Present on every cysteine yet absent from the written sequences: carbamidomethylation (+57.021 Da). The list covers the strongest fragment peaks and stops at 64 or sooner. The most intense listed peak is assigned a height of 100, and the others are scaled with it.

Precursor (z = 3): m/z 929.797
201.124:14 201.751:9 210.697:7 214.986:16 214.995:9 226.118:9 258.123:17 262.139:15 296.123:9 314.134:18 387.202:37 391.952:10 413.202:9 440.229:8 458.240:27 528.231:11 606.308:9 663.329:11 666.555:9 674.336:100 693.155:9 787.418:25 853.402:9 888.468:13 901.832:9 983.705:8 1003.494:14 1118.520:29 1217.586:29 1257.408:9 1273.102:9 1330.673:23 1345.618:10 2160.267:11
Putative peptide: SIWAFGPDTTGPNILVDDTLPSEVDK
Certainty: 0.90
Other possibilities: none
Formula: C125H191N29O43
Calculated monoisotopic mass: 2786.3651 Da
Intensity explained: 71%
Organism: Sparus aurata
Residues whose order the peaks leave open: S1-I2, F5-I14, P21-V24, D25-K26
Peaks accounted for:
* 262.14 = y(2)
* 674.34 = y(6)
* 787.42 = y(7)
* 888.47 = y(8)
* 1003.49 = y(9)
* 1118.52 = y(10)
* 1217.59 = y(11)
* 1330.67 = y(12)
* 201.12 = b(2)
* 387.20 = b(3)
* 458.24 = b(4)
* 440.23 = b(4)-H2O
* 258.12 = internal WA
* 296.12 = internal PDT-H2O
* 314.13 = internal PDT
* 413.20 = internal PSEV
* 528.23 = internal PSEVD

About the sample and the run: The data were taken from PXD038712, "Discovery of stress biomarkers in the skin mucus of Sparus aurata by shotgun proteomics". Organism(s): Sparus aurata. Sample details: material: skin mucus; treatment: hypoxia. The proteins underwent trypsin digestion. The instrument used was Q Exactive.